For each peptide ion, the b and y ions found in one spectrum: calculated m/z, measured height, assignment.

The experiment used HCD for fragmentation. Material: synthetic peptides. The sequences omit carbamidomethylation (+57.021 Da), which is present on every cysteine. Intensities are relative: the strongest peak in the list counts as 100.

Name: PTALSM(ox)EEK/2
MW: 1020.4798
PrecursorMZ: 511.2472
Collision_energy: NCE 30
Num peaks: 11
147.113 29 y1
199.108 66 b2
270.145 26 b3
276.155 12 y2
383.229 9 b4
552.233 7 y4
639.265 39 y5
746.339 5 b7
752.349 39 y6
823.387 100 y7
924.434 96 y8

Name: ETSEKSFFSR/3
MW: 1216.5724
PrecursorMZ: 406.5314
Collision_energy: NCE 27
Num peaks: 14
175.119 14 y1
205.113 10 y3++
231.098 2 b2
262.151 49 y2
278.648 3 y4++
386.211 27 y6++
409.219 100 y3
450.732 8 y7++
494.248 62 y8++
544.772 12 y9++
556.288 28 y4
643.320 52 y5
771.415 15 y6
900.457 2 y7

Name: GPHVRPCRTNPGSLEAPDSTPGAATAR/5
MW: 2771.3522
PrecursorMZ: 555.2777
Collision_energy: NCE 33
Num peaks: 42
155.081 10 b2
175.119 7 y1
209.624 1 y4++
246.156 2 y2
274.159 1 b5++
292.140 2 b3
322.180 100 y7++
322.685 31 b6++
347.204 6 y3
372.704 3 y8++
391.209 1 b4
392.533 1 b10+++
418.241 14 y4
424.884 1 b11+++
443.891 3 b12+++
472.902 7 b13+++
489.278 14 y5
510.597 7 b14+++
522.259 2 y11++
531.275 1 b9++
546.299 54 y6
547.310 14 b5
553.611 27 b15+++
577.290 11 b16+++
588.296 3 b10++
609.641 1 b17+++
643.352 83 y7
644.363 26 b6
647.983 1 b18+++
665.333 2 b12++
676.994 1 b19+++
708.849 12 b13++
744.400 2 y8
765.391 14 b14++
829.913 59 b15++
831.432 10 y9
856.416 2 y18++
865.431 47 b16++
913.958 1 b17++
946.459 1 y10
971.471 9 b18++
1014.987 2 b19++

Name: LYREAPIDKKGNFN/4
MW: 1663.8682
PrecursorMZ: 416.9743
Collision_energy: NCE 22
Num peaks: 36
133.061 15 y1
217.132 1 b3++
277.155 1 b2
280.129 2 y2
281.653 2 b4++
317.171 7 b5++
344.854 5 y9+++
354.195 9 y6++
365.698 11 b6++
368.533 1 y10+++
405.568 1 b10+++
411.709 1 y7++
422.240 1 b7++
433.256 1 b3
451.194 1 y4
462.589 1 b12+++
463.581 14 y12+++
468.251 3 y8++
479.753 4 b8++
511.612 3 b13+++
516.777 26 y9++
517.935 100 y13+++
543.801 1 b9++
552.296 1 y10++
562.298 2 b4
579.289 1 y5
616.817 1 y11++
633.336 7 b5
636.359 1 b11++
693.380 1 b12++
707.383 1 y6
730.388 1 b6
822.410 1 y7
843.472 1 b7
935.495 1 y8
958.499 1 b8

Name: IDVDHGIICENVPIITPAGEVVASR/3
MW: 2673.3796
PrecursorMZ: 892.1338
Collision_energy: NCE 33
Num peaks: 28
175.119 11 y1
229.118 2 b2
333.188 3 y3
432.257 4 y4
443.243 20 y9++
493.767 6 y10++
512.250 4 b9++
531.325 10 y5
580.273 7 b5
633.793 9 b11++
637.294 13 b6
655.377 7 y13++
683.327 11 b12++
717.389 18 y7
750.378 25 b7
788.426 10 y8
826.454 3 y16++
863.462 28 b8
885.479 100 y9
895.461 3 b16++
986.527 44 y10
1023.493 7 b9
1099.611 30 y11
1152.535 9 b10
1212.695 7 y12
1266.578 26 b11
1309.747 53 y13
1365.647 22 b12

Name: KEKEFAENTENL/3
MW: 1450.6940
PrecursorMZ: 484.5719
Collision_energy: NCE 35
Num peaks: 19
132.102 100 y1
246.145 41 y2
258.145 16 b2
331.679 3 b5++
367.198 10 b6++
386.240 11 b3
431.719 20 b7++
488.740 42 b8++
515.282 14 b4
539.264 39 b9++
590.278 6 y5
603.786 14 b10++
660.807 8 b11++
662.351 21 b5
733.388 24 b6
862.430 29 b7
976.473 22 b8
1077.521 7 b9
1206.564 3 b10

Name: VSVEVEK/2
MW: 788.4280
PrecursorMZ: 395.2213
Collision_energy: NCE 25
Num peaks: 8
147.113 12 y1
187.108 27 b2
276.155 5 y2
375.224 5 y3
504.266 14 y4
603.335 44 y5
643.330 3 b6
690.367 100 y6